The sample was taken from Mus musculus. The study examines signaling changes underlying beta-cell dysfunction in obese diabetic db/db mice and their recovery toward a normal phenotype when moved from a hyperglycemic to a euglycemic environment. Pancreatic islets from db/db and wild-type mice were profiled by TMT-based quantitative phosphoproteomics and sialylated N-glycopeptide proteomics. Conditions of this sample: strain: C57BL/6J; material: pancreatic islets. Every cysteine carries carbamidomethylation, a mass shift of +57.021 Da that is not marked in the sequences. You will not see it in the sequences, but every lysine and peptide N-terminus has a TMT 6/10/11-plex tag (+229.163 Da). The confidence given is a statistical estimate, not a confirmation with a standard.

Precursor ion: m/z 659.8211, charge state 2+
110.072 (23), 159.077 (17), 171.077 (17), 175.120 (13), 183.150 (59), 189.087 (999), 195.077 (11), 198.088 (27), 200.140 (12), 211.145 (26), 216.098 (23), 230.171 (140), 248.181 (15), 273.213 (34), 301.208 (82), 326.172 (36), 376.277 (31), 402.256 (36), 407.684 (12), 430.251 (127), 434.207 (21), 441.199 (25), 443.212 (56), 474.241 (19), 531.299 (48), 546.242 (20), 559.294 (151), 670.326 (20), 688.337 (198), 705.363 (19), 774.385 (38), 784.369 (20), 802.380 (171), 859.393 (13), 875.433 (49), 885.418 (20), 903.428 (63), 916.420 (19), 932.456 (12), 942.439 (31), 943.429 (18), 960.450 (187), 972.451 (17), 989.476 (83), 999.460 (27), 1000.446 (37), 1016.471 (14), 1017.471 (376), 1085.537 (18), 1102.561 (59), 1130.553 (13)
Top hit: AEQ[Deamidated]NETSPGR, probability 0.85
Modifications: deamidation on Q3
Theoretical neutral mass: 1317.6364 Da
Precursor mass error: -6.6 ppm
Bond coverage: 6 of 9
Measured neutral mass: 1317.628 Da
Residues whose order the peaks leave open: N4-E5, S7-G9
Assignments:
- y1, 175.120
- b1, 301.208
- b2, 430.251
- b3, 559.294
- b5, 802.380
- b6, 903.428
- b5-H2O, 784.369
- b6-H2O, 885.418
- b7-H2O, 972.451
- a1, 273.213
- a2, 402.256
- a3, 531.299
- a5, 774.385
- a6, 875.433
- cleaved tag, 230.171